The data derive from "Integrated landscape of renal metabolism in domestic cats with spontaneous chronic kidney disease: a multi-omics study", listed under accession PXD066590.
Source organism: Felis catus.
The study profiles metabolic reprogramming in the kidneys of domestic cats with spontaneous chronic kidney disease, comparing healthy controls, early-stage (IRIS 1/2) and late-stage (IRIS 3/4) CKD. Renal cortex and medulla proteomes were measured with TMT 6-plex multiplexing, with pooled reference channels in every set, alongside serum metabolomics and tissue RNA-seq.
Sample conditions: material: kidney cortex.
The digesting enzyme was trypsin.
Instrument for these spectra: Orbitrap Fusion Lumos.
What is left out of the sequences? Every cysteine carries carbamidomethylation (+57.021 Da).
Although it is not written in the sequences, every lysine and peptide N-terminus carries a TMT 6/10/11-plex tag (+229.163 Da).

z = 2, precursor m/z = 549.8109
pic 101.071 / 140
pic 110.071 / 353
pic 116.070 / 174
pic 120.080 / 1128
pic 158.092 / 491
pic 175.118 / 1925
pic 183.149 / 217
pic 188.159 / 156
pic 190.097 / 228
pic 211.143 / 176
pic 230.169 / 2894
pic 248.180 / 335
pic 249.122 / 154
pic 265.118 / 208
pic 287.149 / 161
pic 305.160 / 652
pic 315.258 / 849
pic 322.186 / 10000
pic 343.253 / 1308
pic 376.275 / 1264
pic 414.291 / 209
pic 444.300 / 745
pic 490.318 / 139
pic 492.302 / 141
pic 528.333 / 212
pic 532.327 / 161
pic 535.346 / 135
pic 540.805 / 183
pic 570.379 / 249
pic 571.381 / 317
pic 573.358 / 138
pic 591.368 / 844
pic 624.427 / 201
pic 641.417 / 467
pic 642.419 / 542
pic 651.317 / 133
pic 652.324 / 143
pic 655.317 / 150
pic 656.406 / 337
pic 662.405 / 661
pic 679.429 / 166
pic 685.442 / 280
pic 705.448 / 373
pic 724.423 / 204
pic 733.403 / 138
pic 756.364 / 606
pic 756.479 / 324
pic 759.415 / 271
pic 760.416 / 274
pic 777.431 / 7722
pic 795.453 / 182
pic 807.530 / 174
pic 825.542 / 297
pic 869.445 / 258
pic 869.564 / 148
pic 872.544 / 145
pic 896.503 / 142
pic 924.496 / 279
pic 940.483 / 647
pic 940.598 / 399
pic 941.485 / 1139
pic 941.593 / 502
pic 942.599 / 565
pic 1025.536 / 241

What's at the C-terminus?
That is arginine (R).

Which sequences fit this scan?
ITFADFR
ID confidence: 0.99

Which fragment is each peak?
imm(F) at 120.08, y1-NH3 at 158.09, y1 at 175.12, cleaved tag at 230.17, int. TF at 249.12, y2-NH3 at 305.16, a1 at 315.26, y2 at 322.19, b1 at 343.25, b2 at 444.30, prec-H2O^2+ at 540.81, b3-H2O at 573.36, b3 at 591.37, y5 at 655.32, b4 at 662.41, y6 at 756.36, b5-H2O at 759.42, b5 at 777.43, a6 at 896.50, b6 at 924.50

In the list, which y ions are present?
y1, y2, y5 and y6.